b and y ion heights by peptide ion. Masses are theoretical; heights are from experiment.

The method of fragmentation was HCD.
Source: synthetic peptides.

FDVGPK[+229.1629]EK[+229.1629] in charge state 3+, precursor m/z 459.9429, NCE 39
263.103; 310 (b2)
362.171; 10 (b3)
376.276; 150 (y1)
431.792; 160 (y3^2)
480.318; 550 (y4^2)
505.318; 130 (y2)
508.829; 1000 (y5^2)
558.363; 320 (y6^2)
615.877; 130 (y7^2)

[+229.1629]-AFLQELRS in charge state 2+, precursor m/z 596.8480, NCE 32
262.151; 40 (y2)
301.207; 190 (b1)
375.235; 640 (y3)
448.276; 170 (b2)
504.278; 30 (y4)
544.327; 430 (b7^2)
561.360; 270 (b3)
632.336; 70 (y5)
689.418; 350 (b4)
745.420; 110 (y6)
818.461; 1000 (b5)
892.489; 250 (y7)
931.545; 140 (b6)

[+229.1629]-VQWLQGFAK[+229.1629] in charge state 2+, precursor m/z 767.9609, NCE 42
329.239; 770 (b1)
376.276; 610 (y1)
447.313; 310 (y2)
457.297; 1000 (b2)
594.381; 100 (y3)
643.377; 410 (b3)
651.403; 400 (y4)
756.461; 210 (b4)
779.461; 220 (y5)
884.519; 110 (b5)
892.545; 180 (y6)
941.541; 80 (b6)
1078.625; 60 (y7)
1088.609; 40 (b7)
1206.683; 40 (y8)

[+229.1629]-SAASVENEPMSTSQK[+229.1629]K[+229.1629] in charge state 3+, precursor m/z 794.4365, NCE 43
317.202; 400 (b1)
367.270; 20 (y2^2)
376.276; 410 (y1)
388.239; 500 (b2)
459.276; 550 (b3)
474.816; 120 (y4^2)
525.340; 60 (y5^2)
546.308; 1000 (b4)
568.856; 150 (y6^2)
634.376; 20 (y7^2)
645.377; 500 (b5)
682.902; 370 (y8^2)
733.534; 130 (y2)
747.424; 40 (y9^2)
774.419; 560 (b6)
804.445; 30 (y10^2)
861.592; 60 (y3)
868.966; 30 (y11^2)
888.462; 310 (b7)
948.624; 120 (y4)
962.017; 30 (y13^2)
1017.505; 280 (b8)
1049.672; 70 (y5)
1136.704; 100 (y6)
1267.744; 30 (y7)
1364.797; 130 (y8)

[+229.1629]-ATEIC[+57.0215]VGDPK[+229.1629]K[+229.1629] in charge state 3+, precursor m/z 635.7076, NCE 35
301.207; 40 (b1)
376.276; 70 (y1)
402.255; 20 (b2)
415.797; 1000 (y3^2)
501.821; 20 (y5^2)
531.298; 90 (b3)
631.371; 20 (y7^2)
644.382; 70 (b4)
687.913; 20 (y8^2)
765.424; 10 (b10^2)
802.958; 20 (y10^2)
804.412; 40 (b5)
830.586; 50 (y3)
903.481; 20 (b6)
960.502; 10 (b7)
1075.529; 170 (b8)

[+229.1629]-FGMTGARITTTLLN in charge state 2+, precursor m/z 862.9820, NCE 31
133.061; 73 (y1)
246.145; 98 (y2)
377.239; 219 (b1)
434.260; 73 (b2)
475.758; 49 (b7^2)
532.300; 49 (b8^2)
565.301; 98 (b3)
582.823; 49 (b9^2)
633.347; 49 (b10^2)
662.372; 24 (y6)
666.348; 122 (b4)
674.866; 49 (y13^2)
683.871; 268 (b11^2)
740.413; 805 (b12^2)
794.407; 24 (b6)
796.955; 1000 (b13^2)
1348.725; 49 (y13)
1479.819; 24 (b12)

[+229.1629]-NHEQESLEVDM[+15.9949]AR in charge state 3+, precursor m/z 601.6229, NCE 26
175.119; 38 (y1)
246.156; 38 (y2)
305.661; 192 (b3^2)
369.690; 615 (b4^2)
393.191; 115 (y3)
425.210; 38 (y7^2)
434.212; 961 (b5^2)
468.726; 539 (y8^2)
477.728; 1000 (b6^2)
481.272; 192 (b2)
508.218; 308 (y4)
534.270; 269 (b7^2)
597.277; 77 (y10^2)
598.791; 885 (b8^2)
607.287; 461 (y5)
610.315; 231 (b3)
648.325; 115 (b9^2)
705.839; 115 (b10^2)
736.329; 731 (y6)
849.413; 231 (y7)
867.416; 38 (b5)
936.445; 269 (y8)
1065.488; 154 (y9)

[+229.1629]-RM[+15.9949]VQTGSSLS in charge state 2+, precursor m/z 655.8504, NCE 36
106.050; 47 (y1)
219.134; 266 (y2)
306.166; 16 (y3)
386.271; 78 (b1)
431.244; 78 (b5^2)
459.755; 141 (b6^2)
503.271; 344 (b7^2)
546.787; 1000 (b8^2)
551.267; 62 (y6)
603.329; 453 (b9^2)
632.375; 47 (b3)
760.434; 47 (b4)
1005.535; 47 (b7)
1092.567; 234 (b8)

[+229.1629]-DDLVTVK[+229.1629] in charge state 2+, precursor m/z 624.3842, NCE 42
345.197; 1000 (b1)
376.276; 540 (y1)
460.224; 440 (b2)
475.344; 190 (y2)
573.308; 200 (b3)
576.392; 330 (y3)
672.377; 200 (b4)
675.460; 90 (y4)
773.424; 100 (b5)
788.544; 100 (y5)
872.493; 60 (b6)
903.571; 180 (y6)

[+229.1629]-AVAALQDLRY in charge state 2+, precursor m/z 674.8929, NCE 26
301.207; 70 (b1)
338.182; 20 (y2)
400.276; 80 (b2)
451.266; 1000 (y3)
471.313; 60 (b3)
542.350; 80 (b4)
566.293; 10 (y4)
584.356; 160 (b9^2)
655.434; 90 (b5)
694.352; 20 (y5)
783.493; 60 (b6)
807.436; 30 (y6)
878.473; 40 (y7)
898.520; 980 (b7)
949.510; 80 (y8)
1011.604; 30 (b8)
1048.579; 80 (y9)

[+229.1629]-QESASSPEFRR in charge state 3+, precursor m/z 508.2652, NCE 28
120.081; 30 (imm(F))
175.119; 550 (y1)
239.648; 1000 (y3^2)
352.696; 790 (y5^2)
358.229; 110 (b1)
396.212; 250 (y6^2)
439.728; 140 (y7^2)
475.246; 90 (y8^2)
478.288; 100 (y3)
487.271; 440 (b2)
518.762; 470 (y9^2)
574.303; 240 (b3)
583.283; 180 (y10^2)
645.341; 360 (b4)
674.838; 380 (b10^2)
704.384; 240 (y5)
732.373; 230 (b5)
791.416; 90 (y6)
819.405; 290 (b6)
1045.500; 120 (b8)

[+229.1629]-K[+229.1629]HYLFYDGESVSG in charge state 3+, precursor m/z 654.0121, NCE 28
163.071; 768 (y2)
262.140; 71 (y3)
362.747; 36 (b2^2)
444.279; 107 (b3^2)
500.821; 286 (b4^2)
574.355; 393 (b5^2)
587.428; 54 (b1)
655.887; 393 (b6^2)
713.400; 857 (b7^2)
724.487; 18 (b2)
741.911; 375 (b8^2)
806.432; 1000 (b9^2)
849.948; 1000 (b10^2)
899.482; 125 (b11^2)
1000.634; 18 (b4)